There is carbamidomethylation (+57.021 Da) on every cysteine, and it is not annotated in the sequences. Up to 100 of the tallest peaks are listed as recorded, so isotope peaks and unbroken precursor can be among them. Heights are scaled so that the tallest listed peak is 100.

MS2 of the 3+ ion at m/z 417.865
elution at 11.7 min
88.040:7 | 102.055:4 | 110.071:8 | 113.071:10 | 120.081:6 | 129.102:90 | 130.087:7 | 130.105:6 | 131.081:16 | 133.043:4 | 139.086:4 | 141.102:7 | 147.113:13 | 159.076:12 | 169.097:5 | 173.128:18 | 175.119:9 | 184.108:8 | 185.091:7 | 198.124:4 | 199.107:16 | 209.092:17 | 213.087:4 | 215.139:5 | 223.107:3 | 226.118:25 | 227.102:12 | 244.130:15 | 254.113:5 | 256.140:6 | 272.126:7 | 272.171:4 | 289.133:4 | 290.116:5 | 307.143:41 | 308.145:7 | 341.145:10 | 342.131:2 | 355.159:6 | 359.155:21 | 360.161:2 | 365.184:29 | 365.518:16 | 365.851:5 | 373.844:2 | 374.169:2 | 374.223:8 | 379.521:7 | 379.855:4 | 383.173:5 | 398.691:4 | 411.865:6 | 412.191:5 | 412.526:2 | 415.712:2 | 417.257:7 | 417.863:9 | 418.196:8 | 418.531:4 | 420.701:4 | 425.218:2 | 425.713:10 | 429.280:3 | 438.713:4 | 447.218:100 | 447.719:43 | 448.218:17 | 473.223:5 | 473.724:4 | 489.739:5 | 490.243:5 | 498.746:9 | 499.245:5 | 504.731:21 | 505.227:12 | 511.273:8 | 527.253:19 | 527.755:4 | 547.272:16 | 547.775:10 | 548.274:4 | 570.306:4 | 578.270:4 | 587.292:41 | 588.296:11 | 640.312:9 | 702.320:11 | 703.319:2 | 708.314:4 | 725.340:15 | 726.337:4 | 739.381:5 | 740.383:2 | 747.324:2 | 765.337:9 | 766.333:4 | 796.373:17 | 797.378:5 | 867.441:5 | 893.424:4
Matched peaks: a1 (88.040), imm(F) (120.081), y1-H2O (129.102), y1-NH3 (130.087), y1-H2O isotope (130.105), imm(C(cam)) (133.043), PA-CO internal (141.102), y1 (147.113), PA internal (169.097), DP-CO internal (185.091), DP internal (213.087), b2-H2O (226.118), b2-NH3 (227.102), b2 (244.130), y2-H2O (289.133), y2-NH3 (290.116), y2 (307.143), y2 isotope (308.145), b3-H2O (341.145), b3-NH3 (342.131), b3 (359.155), b3 isotope (360.161), y9 3+ (379.521), y9 3+ isotope (379.855), y6 2+ (398.691), p-H2O 3+ (411.865), p-NH3 3+ (412.191), p-NH3 3+ isotope (412.526), b7 2+ (415.712), p 3+ (417.863), p 3+ isotope (418.196), p 3+ 2nd isotope (418.531), y7 2+ (447.218), y7 2+ isotope (447.719), y7 2+ 2nd isotope (448.218), b8 2+ (473.223), b8 2+ isotope (473.724), AFRD internal (490.243), y8 2+ (504.731), y4 (578.270), PAFRD internal (587.292), PAFRD internal isotope (588.296), y5-NH3 (708.314), y5 (725.340), PAFRDC internal (747.324), y6 (796.373), y6 isotope (797.378), y7 (893.424)
Best match: DKDPAFRDCK
Confidence: confident, 99%
Other candidates: nothing close
Modifications: only the fixed ones
Monoisotopic mass: 1250.5714 Da
Share of listed intensity explained: 61%
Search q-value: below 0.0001
Protein match: Peptidase S1 domain-containing protein (100114610, A0A7M7IQW6)
Species: Nasonia vitripennis
Neutral mass: 1250.573 Da
Order not fixed by the main ion series: none

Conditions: Sampled organism(s): Nasonia vitripennis. The peptides result from digestion with trypsin. The instrument was Q Exactive HF.